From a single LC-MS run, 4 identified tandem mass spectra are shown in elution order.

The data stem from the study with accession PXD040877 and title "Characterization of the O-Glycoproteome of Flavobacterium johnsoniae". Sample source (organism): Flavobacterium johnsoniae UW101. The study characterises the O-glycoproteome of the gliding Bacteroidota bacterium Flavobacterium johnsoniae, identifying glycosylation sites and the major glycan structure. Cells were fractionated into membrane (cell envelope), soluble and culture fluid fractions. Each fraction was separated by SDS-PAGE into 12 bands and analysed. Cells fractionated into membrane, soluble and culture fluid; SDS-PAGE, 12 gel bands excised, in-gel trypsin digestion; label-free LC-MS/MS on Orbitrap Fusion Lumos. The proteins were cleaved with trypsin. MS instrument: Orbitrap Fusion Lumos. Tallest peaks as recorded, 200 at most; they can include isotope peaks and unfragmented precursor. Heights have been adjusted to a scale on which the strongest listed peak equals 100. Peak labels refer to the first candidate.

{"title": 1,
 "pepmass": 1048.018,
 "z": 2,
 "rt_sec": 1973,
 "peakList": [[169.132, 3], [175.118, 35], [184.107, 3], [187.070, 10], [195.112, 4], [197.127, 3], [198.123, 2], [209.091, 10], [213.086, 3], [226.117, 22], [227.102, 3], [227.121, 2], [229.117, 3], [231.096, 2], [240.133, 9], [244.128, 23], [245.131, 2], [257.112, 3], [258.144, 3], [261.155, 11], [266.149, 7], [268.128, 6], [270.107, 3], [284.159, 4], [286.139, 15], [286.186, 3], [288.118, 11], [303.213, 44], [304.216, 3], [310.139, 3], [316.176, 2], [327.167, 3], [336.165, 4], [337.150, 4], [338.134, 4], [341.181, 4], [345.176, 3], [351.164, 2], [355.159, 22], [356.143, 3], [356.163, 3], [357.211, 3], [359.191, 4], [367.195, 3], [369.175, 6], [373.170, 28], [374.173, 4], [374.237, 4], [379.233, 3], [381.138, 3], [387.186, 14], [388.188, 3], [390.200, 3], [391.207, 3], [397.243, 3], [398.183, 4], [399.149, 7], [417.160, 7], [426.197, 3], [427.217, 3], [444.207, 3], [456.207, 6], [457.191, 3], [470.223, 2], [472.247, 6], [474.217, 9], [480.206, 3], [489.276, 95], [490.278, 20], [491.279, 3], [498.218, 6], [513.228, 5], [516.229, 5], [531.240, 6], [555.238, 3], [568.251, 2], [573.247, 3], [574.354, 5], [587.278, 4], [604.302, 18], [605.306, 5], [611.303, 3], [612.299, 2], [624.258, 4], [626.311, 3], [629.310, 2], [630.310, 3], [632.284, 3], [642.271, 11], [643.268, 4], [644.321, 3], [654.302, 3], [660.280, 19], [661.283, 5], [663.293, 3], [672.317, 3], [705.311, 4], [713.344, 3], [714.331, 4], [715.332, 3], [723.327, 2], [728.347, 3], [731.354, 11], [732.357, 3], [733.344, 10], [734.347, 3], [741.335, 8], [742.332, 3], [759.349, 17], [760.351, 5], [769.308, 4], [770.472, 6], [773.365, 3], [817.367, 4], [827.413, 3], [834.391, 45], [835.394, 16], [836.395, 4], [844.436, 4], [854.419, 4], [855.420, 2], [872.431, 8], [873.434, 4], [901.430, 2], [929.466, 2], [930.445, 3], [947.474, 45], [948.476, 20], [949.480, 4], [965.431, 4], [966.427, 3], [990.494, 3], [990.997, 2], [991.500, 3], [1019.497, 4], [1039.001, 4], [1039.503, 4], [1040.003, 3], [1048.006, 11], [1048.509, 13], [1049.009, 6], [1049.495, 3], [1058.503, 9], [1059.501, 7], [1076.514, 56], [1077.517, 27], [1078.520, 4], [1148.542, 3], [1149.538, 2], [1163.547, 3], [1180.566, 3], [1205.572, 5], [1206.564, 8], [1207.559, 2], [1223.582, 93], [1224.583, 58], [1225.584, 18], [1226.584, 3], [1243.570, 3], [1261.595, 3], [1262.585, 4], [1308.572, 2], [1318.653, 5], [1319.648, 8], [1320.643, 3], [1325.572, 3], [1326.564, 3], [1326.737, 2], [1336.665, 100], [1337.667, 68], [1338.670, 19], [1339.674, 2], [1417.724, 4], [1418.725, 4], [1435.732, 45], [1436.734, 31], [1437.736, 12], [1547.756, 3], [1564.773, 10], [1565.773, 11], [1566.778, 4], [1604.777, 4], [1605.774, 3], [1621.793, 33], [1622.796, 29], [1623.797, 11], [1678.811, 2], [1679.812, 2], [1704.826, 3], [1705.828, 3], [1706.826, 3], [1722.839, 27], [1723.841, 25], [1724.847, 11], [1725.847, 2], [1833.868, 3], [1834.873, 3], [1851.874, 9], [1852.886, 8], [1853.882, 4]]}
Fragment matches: 197.127 -> b2-CH4SO | 244.128 -> y2-NH3 | 245.131 -> y2-NH3 isotope | 261.155 -> y2 | 357.211 -> y3-NH3 | 374.237 -> y3 | 391.207 -> b4-CH4SO | 398.183 -> b3 | 474.217 -> b9-H2O++ | 574.354 -> y5 | 663.293 -> b12++ | 705.311 -> b7-CH4SO | 769.308 -> b7 | 770.472 -> y7 | 901.430 -> b9-CH4SO | 965.431 -> b9 | 966.427 -> b9 isotope | 1325.572 -> b12 | 1326.564 -> b12 isotope | 1326.737 -> y12
First choice: M(ox)IHGPGC(cam)PVC(cam)VTPVSLINK
Estimated confidence: 90%
Close rivals: none
Probable co-eluting peptide: DKETGEVLFEITEDGEKR/2 at m/z 1048.01, with 175.118 -> y1 | 303.213 -> y2 | 373.170 -> b3 | 489.276 -> y4 | 531.240 -> b5 | 604.302 -> y5 | 660.280 -> b6 | 733.344 -> y6 | 759.349 -> b7 | 834.391 -> y7 | 872.431 -> b8 | 947.474 -> y8 | 1019.497 -> b9 | 1076.514 -> y9 | 1148.542 -> b10 | 1223.582 -> y10 | 1336.665 -> y11 | 1435.732 -> y12 | 1564.773 -> y13 | 1621.793 -> y14 | 1722.839 -> y15

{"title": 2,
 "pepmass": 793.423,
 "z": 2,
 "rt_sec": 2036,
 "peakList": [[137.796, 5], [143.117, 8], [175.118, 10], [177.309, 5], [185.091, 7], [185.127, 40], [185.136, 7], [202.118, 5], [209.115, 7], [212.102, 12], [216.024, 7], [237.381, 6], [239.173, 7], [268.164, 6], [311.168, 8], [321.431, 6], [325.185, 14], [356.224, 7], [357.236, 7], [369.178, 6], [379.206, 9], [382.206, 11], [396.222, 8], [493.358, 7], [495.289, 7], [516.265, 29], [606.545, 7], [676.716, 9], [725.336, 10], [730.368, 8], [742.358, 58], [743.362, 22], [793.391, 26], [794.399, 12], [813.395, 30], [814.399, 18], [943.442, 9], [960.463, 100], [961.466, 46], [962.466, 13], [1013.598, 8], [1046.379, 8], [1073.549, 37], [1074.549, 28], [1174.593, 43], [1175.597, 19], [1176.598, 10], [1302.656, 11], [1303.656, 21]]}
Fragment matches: 175.118 -> y1 | 185.127 -> b2 | 379.206 -> y3 | 495.289 -> b5-H2O | 516.265 -> y4 | 725.336 -> y6-NH3 | 742.358 -> y6 | 743.362 -> y6 isotope | 813.395 -> y7 | 814.399 -> y7 isotope | 943.442 -> y8-NH3 | 960.463 -> y8 | 961.466 -> y8 isotope | 962.466 -> y8 2nd isotope | 1073.549 -> y9 | 1074.549 -> y9 isotope | 1174.593 -> y10 | 1175.597 -> y10 isotope | 1176.598 -> y10 2nd isotope | 1302.656 -> y11
First choice: IAVQTIFAPEHGFR
Estimated confidence: 99%
Close rivals: none

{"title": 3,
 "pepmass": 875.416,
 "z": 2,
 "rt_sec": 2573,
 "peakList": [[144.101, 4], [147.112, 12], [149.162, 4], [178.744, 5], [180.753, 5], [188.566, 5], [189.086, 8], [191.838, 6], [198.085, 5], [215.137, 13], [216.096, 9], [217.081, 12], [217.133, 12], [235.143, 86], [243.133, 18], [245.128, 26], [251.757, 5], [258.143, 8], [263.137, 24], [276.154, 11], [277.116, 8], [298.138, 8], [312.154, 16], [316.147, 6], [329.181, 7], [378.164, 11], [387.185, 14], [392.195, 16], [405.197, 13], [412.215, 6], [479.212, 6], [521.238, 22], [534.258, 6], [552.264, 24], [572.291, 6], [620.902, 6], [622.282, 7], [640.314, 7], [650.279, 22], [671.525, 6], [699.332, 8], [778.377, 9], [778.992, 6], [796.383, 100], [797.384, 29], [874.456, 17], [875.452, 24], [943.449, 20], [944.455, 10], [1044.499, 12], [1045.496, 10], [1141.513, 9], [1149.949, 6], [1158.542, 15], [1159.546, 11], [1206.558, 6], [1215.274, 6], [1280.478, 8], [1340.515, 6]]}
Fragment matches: 147.112 -> y1 | 189.086 -> internal DT-CO | 198.085 -> internal NT-H2O | 215.137 -> internal TL | 216.096 -> internal NT | 217.081 -> internal DT | 235.143 -> a2 | 245.128 -> b2-H2O | 258.143 -> y2-H2O | 263.137 -> b2 | 276.154 -> y2 | 277.116 -> internal FE | 298.138 -> internal VDT-H2O | 316.147 -> internal VDT | 329.181 -> internal TLN | 378.164 -> b3 | 387.185 -> y3-H2O | 392.195 -> internal FPF | 405.197 -> y3 | 479.212 -> b4 | 521.238 -> internal PFFE | 534.258 -> y4-H2O | 552.264 -> y4 | 650.279 -> internal PFFEE | 699.332 -> y5 | 778.377 -> y6-H2O | 796.383 -> y6 | 797.384 -> y6 isotope | 943.449 -> y7 | 944.455 -> y7 isotope | 1044.499 -> y8 | 1045.496 -> y8 isotope | 1141.513 -> y9-NH3 | 1158.542 -> y9 | 1159.546 -> y9 isotope
First choice: YVDTLNTFPFFEEK
Estimated confidence: 99%
Close rivals: none

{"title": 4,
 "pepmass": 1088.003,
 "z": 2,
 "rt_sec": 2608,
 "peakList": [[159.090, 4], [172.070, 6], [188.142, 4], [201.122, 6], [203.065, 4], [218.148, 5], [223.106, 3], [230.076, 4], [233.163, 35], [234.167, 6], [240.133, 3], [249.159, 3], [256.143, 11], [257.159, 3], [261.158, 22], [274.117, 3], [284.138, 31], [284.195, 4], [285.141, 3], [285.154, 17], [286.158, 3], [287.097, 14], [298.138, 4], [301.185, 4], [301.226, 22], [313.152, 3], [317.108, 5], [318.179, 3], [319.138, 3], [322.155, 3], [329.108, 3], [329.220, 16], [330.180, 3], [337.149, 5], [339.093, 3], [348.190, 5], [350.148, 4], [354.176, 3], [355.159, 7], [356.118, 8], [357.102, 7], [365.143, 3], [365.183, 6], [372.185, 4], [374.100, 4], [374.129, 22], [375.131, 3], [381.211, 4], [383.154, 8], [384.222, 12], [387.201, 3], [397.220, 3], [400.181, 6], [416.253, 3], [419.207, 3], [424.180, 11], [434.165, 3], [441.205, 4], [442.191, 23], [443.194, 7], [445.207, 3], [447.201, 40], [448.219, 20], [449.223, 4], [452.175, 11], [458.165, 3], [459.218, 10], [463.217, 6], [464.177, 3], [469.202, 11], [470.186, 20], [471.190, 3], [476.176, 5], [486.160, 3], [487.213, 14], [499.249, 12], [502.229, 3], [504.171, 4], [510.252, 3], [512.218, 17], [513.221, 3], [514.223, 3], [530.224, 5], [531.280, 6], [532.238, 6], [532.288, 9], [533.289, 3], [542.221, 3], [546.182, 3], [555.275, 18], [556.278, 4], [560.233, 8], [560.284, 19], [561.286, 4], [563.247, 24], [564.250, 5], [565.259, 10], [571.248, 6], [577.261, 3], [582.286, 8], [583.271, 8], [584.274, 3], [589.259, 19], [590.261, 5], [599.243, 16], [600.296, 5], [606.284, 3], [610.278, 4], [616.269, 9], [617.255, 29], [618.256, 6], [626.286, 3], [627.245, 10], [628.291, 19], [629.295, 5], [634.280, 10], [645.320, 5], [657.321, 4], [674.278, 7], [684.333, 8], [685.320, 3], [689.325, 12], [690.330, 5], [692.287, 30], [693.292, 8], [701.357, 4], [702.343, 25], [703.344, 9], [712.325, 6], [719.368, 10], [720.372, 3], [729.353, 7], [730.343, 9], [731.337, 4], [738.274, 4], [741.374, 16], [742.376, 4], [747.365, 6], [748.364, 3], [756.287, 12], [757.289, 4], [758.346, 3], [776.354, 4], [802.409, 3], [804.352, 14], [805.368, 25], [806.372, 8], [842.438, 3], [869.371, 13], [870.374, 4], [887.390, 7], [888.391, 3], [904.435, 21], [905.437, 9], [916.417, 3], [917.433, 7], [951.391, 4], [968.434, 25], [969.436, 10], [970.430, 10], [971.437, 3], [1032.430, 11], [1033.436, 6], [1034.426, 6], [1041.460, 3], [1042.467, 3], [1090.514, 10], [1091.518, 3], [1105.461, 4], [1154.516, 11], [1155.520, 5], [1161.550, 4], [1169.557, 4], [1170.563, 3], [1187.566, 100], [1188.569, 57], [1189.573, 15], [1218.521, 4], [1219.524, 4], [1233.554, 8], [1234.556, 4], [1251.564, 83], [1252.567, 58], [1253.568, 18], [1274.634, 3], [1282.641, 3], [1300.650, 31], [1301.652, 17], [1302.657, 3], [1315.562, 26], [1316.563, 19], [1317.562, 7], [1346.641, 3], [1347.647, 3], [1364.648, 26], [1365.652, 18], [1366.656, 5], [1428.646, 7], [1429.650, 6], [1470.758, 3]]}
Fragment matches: 159.090 -> imm W | 201.122 -> y2-NH3 | 218.148 -> y2 | 233.163 -> a2 | 234.167 -> a2 isotope | 261.158 -> b2 | 301.185 -> y3-CH4SO | 330.180 -> b3-H2O | 348.190 -> b3 | 365.183 -> y3 | 445.207 -> b4-H2O | 448.219 -> y4-CH4SO | 449.223 -> y4-CH4SO isotope | 463.217 -> b4 | 512.218 -> y4 | 513.221 -> y4 isotope | 560.233 -> b5-NH3 | 563.247 -> y5-CH4SO | 564.250 -> y5-CH4SO isotope | 577.261 -> b5 | 606.284 -> a6 | 616.269 -> b6-H2O | 617.255 -> b6-NH3 | 618.256 -> b6-NH3 isotope | 627.245 -> y5 | 634.280 -> b6 | 692.287 -> y6-CH4SO | 693.292 -> y6-CH4SO isotope | 719.368 -> a7 | 720.372 -> a7 isotope | 729.353 -> b7-H2O | 730.343 -> b7-NH3 | 738.274 -> y6-H2O | 747.365 -> b7 | 748.364 -> b7 isotope | 756.287 -> y6 | 757.289 -> y6 isotope | 805.368 -> y7-CH4SO | 806.372 -> y7-CH4SO isotope | 842.438 -> b8-H2O | 869.371 -> y7 | 870.374 -> y7 isotope | 968.434 -> y8-CH4SO | 969.436 -> y8-CH4SO isotope | 1032.430 -> y8 | 1033.436 -> y8 isotope | 1154.516 -> y9-CH4SO | 1155.520 -> y9-CH4SO isotope | 1218.521 -> y9 | 1219.524 -> y9 isotope | 1251.564 -> y10-CH4SO | 1252.567 -> y10-CH4SO isotope | 1253.568 -> y10-CH4SO 2nd isotope | 1315.562 -> y10 | 1316.563 -> y10 isotope | 1317.562 -> y10 2nd isotope | 1364.648 -> y11-CH4SO | 1365.652 -> y11-CH4SO isotope | 1366.656 -> y11-CH4SO 2nd isotope | 1428.646 -> y11 | 1429.650 -> y11 isotope
First choice: FLSDNGILPWYIEDM(ox)M(ox)AK
Estimated confidence: 99%
Close rivals: none